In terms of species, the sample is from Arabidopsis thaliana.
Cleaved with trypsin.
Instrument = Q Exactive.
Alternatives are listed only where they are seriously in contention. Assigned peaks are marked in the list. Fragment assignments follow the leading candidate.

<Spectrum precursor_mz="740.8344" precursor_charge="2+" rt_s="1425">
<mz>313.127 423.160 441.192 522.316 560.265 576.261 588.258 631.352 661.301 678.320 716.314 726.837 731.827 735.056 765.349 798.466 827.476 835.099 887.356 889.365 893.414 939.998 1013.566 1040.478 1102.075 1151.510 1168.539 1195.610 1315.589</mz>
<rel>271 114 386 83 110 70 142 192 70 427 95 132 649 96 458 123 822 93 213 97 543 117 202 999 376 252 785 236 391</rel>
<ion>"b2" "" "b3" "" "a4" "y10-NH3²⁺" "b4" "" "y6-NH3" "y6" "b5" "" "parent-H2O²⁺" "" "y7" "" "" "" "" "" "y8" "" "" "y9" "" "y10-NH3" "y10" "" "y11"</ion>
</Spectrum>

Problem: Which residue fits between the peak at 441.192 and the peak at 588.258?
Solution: The distance between the peaks is 147.066, which fits the residue mass of phenylalanine (F), 147.068.

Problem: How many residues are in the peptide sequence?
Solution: Residues: 12.

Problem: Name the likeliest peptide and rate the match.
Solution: {"[+27.9949]-HFQFQSPYEGGR": 0.85, "none of these": 0.15}

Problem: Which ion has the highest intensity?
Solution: m/z: 1040.478 | Ion: y9 | Description: the last 9 residues (FQSPYEGGR), charge 1+

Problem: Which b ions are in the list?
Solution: b2, b3, b4 and b5.

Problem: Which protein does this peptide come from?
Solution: Oleosin 21.2 kDa (At5g40420, Q39165), residues 13 to 24.